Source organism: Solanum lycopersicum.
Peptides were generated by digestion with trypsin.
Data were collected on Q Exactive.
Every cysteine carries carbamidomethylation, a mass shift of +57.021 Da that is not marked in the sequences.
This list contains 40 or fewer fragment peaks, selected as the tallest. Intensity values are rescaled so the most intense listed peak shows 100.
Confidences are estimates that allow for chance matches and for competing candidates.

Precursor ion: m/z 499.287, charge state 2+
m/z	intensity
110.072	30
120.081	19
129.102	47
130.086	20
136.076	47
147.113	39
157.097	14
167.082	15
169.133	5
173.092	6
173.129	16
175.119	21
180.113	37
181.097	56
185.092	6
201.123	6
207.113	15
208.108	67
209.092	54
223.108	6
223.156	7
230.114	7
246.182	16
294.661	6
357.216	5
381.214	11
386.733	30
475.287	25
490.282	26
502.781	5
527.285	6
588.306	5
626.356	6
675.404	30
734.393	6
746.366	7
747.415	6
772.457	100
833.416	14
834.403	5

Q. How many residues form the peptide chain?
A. It contains 9 residues.

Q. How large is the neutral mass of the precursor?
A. That works out to 996.559 Da: (m/z − 1.00728) × 2.

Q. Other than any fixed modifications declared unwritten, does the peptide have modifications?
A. None.

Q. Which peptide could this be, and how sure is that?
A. QPPSLTQVK
Match confidence: secure, 99%
Other candidates: none in contention

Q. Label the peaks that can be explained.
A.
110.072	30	none
120.081	19	none
129.102	47	y1-H2O+
130.086	20	y1-NH3+
136.076	47	none
147.113	39	y1+
157.097	14	int(PS-CO)
167.082	15	int(PS-H2O)
169.133	5	none
173.092	6	none
173.129	16	int(SL-CO)
175.119	21	none
180.113	37	none
181.097	56	none
185.092	6	int(PS)
201.123	6	int(SL)
207.113	15	none
208.108	67	b2-H2O+
209.092	54	b2-NH3+
223.108	6	none
223.156	7	none
230.114	7	int(TQ)
246.182	16	y2+
294.661	6	none
357.216	5	y3-NH3+
381.214	11	none
386.733	30	y7++
475.287	25	y4+
490.282	26	p-H2O++
502.781	5	none
527.285	6	int(PSLTQ)
588.306	5	none
626.356	6	none
675.404	30	y6+
734.393	6	none
746.366	7	none
747.415	6	none
772.457	100	y7+
833.416	14	none
834.403	5	none

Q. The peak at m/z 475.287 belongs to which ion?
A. The ion at m/z 475.287 is y4+, corresponding to the last 4 residues (TQVK), charge 1+.

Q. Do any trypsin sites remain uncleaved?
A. Missed sites: 0.

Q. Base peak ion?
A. That's y7+ at m/z 772.457, in other words the last 7 residues (PSLTQVK), charge 1+.